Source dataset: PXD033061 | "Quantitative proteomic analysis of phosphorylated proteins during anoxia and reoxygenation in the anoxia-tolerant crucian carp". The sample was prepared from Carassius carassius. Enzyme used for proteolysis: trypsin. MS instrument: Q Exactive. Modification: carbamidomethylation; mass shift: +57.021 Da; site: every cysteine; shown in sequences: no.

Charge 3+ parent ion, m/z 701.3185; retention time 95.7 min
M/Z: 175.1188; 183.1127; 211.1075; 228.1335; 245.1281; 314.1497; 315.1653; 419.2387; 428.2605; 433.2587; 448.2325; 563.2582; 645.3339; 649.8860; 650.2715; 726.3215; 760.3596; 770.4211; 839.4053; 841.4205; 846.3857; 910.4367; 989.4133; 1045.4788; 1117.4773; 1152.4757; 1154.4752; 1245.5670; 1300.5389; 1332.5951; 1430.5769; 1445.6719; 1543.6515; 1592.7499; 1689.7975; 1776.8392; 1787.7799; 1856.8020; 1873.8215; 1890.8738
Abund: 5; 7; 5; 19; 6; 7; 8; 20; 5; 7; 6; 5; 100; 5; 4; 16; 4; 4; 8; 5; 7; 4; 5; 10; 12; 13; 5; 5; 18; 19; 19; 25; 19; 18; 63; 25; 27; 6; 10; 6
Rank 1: LNSPFLSKQS[+79.9663]CDPEPFR (confidence 99%)
Calculated monoisotopic mass: 2100.9340 Da | Backbone bonds with an ion: 8 of 16 | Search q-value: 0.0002 | Precursor neutral mass: 2100.934 Da | Residues the ladder does not order: L1-N2, P4-F5, S7-C11, P13-E14, P15-F16
Ions assigned: 645.33 is y5, 1689.80 is y14-H3PO4, 1787.78 is y14, 1445.67 is y12-H3PO4, 1776.84 is y15-H3PO4, 419.24 is y3, 1430.58 is y11, 228.13 is b2, 1332.60 is y11-H3PO4, 1543.65 is y12, 1592.75 is y13-H3PO4, 1117.48 is y9-H3PO4, 315.17 is b3, 1890.87 is y16-H3PO4, 245.13 is int. PF, 1856.80 is y15-H2O, 211.11 is b2-NH3, 989.41 is y8-H3PO4, 175.12 is y1, 1245.57 is y10-H3PO4, 760.36 is y6